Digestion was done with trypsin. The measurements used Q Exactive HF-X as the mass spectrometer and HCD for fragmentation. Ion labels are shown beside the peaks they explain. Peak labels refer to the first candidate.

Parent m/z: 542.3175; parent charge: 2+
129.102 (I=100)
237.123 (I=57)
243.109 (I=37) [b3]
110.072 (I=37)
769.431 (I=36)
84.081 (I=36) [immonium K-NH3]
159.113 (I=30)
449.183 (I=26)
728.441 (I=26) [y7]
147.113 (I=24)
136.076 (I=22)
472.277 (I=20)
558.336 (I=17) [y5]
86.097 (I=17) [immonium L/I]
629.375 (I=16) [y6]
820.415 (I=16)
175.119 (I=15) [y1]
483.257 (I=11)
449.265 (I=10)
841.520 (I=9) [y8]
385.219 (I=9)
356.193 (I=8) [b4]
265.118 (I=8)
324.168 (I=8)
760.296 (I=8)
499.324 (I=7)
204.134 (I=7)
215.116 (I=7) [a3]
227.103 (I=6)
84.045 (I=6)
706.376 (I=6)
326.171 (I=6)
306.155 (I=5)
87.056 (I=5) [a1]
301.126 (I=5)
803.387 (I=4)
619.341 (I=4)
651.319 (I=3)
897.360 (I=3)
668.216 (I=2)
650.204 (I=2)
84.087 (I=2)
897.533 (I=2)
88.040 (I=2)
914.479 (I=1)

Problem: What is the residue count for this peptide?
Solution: Residues: 11.

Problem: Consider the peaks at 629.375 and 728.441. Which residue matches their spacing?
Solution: For a gap of 99.066, the match is valine (V), with residue mass 99.068.

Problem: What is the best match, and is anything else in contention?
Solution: NGAIVAPGKTR
Certainty: high, 99%